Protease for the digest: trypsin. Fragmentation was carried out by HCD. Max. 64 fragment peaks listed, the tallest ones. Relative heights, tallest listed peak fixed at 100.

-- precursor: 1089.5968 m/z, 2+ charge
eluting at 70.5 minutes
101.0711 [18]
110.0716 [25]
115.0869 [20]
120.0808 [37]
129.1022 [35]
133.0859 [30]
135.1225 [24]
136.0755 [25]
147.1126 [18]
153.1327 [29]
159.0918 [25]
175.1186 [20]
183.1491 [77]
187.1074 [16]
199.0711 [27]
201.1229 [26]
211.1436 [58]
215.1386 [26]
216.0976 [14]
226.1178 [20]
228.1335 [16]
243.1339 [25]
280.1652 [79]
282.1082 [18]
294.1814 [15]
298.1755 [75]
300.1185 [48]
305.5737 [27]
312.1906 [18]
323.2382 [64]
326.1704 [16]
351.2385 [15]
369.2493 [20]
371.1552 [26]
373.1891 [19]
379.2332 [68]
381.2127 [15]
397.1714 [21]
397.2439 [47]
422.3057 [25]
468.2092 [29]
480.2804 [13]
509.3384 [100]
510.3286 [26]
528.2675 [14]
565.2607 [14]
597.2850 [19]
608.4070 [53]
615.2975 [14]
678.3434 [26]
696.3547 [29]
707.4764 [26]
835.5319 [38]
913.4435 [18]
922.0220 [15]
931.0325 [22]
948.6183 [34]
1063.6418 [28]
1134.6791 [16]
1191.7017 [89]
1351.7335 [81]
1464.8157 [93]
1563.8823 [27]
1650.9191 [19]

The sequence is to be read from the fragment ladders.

Since the precursor at m/z 1089.5968 has charge 2+, its neutral mass is 2177.179 Da.

y series, read from the C-terminus, starting from water plus a proton (19.018):
y1 153.1327: +134.1149 = K(+6.02)
y3 323.2382: +170.1055 = a mass that would fit A + V, or G + L/I
y4 422.3057: +99.0675 = V
y5 509.3384: +87.0327 = S
y6 608.4070: +99.0686 = V
y7 707.4764: +99.0694 = V
y8 835.5319: +128.0555 = Q
y9 948.6183: +113.0864 = L/I
y10 1063.6418: +115.0235 = D
y11 1134.6791: +71.0373 = A
y12 1191.7017: +57.0226 = G
y13 1351.7335: +160.0318 = C(+57.02)
y14 1464.8157: +113.0822 = L/I
y15 1563.8823: +99.0666 = V
y16 1650.9191: +87.0368 = S
MH+ minus the last y ion: 527.27 = an unassigned stretch

Here is the b series, read from the N-terminus and starting from a proton (1.007):
b(n) 528.2675: +527.2602 = an unassigned stretch
b(n) 615.2975: +87.0300 = S

Putting the steps together: [527.2602 Da]SVLC(cam)GADLQVVSV[170.1055 Da]K(+6). This is not a full sequence. Each L may be isoleucine.

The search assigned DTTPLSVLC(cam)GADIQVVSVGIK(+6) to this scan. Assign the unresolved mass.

- DTTPL: calculated 527.259, observed 527.2602
- GI: calculated 170.106, observed 170.1055
Total: 2177.171 Da calculated, 2177.179 Da from the precursor.

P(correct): 99%
Annotated peaks:
m/z 101.0711: immonium Q
m/z 135.1225: y1-18
m/z 153.1327: y1
m/z 183.1491: internal-PL-28
m/z 187.1074: internal-SV
m/z 199.0711: b2-18
m/z 201.1229: internal-LS
m/z 211.1436: internal-PL
m/z 228.1335: internal-QV
m/z 280.1652: internal-PLS-18
m/z 294.1814: internal-TPL-18
m/z 298.1755: internal-PLS
m/z 300.1185: b3-18
m/z 312.1906: internal-TPL
m/z 323.2382: y3
m/z 373.1891: internal-VLC(cam)
m/z 397.1714: b4-18
m/z 397.2439: internal-PLSV
m/z 422.3057: y4
m/z 509.3384: y5
m/z 510.3286: internal-PLSVL
m/z 528.2675: b5
m/z 597.2850: b6-18
m/z 608.4070: y6
m/z 615.2975: b6
m/z 696.3547: b7-18
m/z 707.4764: y7
m/z 835.5319: y8
m/z 922.0220: y18-18^2
m/z 931.0325: y18^2
m/z 948.6183: y9
m/z 1063.6418: y10
m/z 1134.6791: y11
m/z 1191.7017: y12
m/z 1351.7335: y13
m/z 1464.8157: y14
m/z 1563.8823: y15
m/z 1650.9191: y16